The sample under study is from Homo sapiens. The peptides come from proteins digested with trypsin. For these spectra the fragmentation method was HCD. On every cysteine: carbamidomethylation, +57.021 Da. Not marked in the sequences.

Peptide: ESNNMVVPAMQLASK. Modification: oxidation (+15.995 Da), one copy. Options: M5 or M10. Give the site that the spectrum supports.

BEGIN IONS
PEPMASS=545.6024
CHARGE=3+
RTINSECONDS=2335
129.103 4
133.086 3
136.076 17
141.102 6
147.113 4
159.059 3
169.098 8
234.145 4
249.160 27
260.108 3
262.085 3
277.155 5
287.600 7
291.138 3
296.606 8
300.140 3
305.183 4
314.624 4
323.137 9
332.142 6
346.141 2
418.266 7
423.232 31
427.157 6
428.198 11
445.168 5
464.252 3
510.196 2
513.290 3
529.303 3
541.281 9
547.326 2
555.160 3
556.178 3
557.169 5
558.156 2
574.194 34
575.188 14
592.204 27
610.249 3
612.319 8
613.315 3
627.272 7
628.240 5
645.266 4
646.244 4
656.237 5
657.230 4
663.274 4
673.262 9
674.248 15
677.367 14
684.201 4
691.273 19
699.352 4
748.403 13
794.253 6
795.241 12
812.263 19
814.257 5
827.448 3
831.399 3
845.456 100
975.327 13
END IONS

M5 bears the modification, and the peptide is ESNNM(+15.99)VVPAMQLASK. Judged by y8 2+ at 423.232, b5 at 592.204 and y8 at 845.456, the fit is to M5 and not to M10.

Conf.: 99%
Assigned peaks:
147.11  y1
234.15  y2
305.18  y3
418.27  y4
677.37  y6
748.40  y7
845.46  y8
423.23  y8 2+
445.17  b4
592.20  b5
691.27  b6
129.10  y1-H2O
529.30  y5-NH3
827.45  y8-H2O
464.25  y9-NH3 2+
513.29  y10-H2O 2+
427.16  b4-H2O
574.19  b5-H2O
627.27  b6-CH4SO
673.26  b6-H2O
674.25  b6-NH3
663.27  a6
141.10  int PA-CO
169.10  int PA
260.11  int MQ
262.09  int NM(+15.99)
300.14  int PAM
428.20  int PAMQ
541.28  int PAMQL
612.32  int PAMQLA